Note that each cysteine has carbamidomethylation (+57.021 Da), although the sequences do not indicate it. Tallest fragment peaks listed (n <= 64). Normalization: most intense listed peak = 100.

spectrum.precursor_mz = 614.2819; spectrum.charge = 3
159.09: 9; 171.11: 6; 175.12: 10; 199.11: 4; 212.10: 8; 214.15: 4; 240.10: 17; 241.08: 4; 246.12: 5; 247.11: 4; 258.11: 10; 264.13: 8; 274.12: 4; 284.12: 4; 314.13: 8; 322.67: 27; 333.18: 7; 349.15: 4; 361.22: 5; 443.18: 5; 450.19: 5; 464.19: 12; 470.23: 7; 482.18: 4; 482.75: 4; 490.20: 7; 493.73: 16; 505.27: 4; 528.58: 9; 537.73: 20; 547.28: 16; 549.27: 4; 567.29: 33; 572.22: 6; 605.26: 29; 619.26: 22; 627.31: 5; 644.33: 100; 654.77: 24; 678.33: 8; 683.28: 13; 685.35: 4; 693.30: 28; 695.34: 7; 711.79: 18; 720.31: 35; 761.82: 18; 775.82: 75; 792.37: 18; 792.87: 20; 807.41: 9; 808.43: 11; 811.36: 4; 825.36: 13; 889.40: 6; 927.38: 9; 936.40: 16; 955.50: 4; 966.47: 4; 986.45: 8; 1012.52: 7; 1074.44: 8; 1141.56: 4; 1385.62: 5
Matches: {"EQPTDEEGFLQPHGEK": "very high, 99%"}
Chemical formula: C79H117N21O30; Theoretical neutral mass: 1839.8275 Da; Precursor mass error: -2.0 ppm; Intensity explained: 21%
Peak identities:
ion	m/z
b(2)-H2O	240.10
b(2)-NH3	241.08
b(2)	258.11
y(3)	333.18
y(4)	470.23
y(14)³⁺	528.58
y(5)-H2O	549.27
y(5)	567.29
y(6)-NH3	678.33
y(6)	695.34
y(14)²⁺	792.37
y(14)²⁺+i	792.87
y(7)	808.43
y(8)	955.50
y(9)	1012.52
y(10)	1141.56
y(12)	1385.62
Likely co-fragmented peptide: TRENECHFYAGGQVYPGEVSR, charge 4, m/z 614.78; its peaks: y(1) 175.12, y(3) 361.22, y(5) 547.28, y(6) 644.33, b(7) 927.38, b(8) 1074.44

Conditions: organism=Cricetulus griseus. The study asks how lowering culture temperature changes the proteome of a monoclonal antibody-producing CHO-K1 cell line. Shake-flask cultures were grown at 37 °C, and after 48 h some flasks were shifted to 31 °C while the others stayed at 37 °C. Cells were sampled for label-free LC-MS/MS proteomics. Recorded for this sample: strain: CHO-K1 (monoclonal antibody producing); material: cells; medium: SFM-II; treatment: temperature shift to 31 °C. The digestion used trypsin. Peptides were fragmented with HCD and the spectra were recorded on Orbitrap Eclipse.